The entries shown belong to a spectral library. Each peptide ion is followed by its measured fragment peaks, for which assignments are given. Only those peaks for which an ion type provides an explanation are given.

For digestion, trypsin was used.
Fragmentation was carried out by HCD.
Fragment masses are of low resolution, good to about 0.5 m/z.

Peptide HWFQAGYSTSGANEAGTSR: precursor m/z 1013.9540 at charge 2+
- peak 159.08 20 imm(W)
- peak 262.10 35 y2
- peak 296.19 93 a2
- peak 324.18 100 b2
- peak 453.18 21 b3-H2O
- peak 471.27 18 b3
- peak 491.23 15 y5
- peak 599.33 15 b4
- peak 620.38 16 y6
- peak 1137.65 32 y12
- peak 1357.71 16 y14
- peak 1428.87 33 y15
- peak 1556.91 32 y16
- peak 1703.95 56 y17
- peak 1705.01 30 y17 M+1
Confidence: 0.99

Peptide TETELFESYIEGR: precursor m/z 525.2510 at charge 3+
- peak 136.10 96 imm(Y)
- peak 158.13 14 y1-NH3
- peak 175.09 26 y1
- peak 203.11 34 a2
- peak 213.11 12 b2-H2O
- peak 215.15 20 y2-NH3
- peak 231.15 56 b2
- peak 232.15 65 y2
- peak 314.20 13 b3-H2O
- peak 332.16 8 b3
- peak 343.18 12 y3-H2O
- peak 344.18 30 y3-NH3
- peak 361.26 58 y3
- peak 362.21 15 y3 M+1
- peak 443.18 16 b4-H2O
- peak 461.23 19 b4
- peak 474.33 100 y4
- peak 475.30 30 y4 M+1
- peak 556.34 19 b5-H2O
- peak 574.41 11 b5
- peak 637.43 42 y5
- peak 638.42 13 y5 M+1
- peak 724.46 62 y6
- peak 725.44 30 y6 M+1
- peak 853.52 19 y7
- peak 854.48 12 y7 M+1
Confidence: 0.99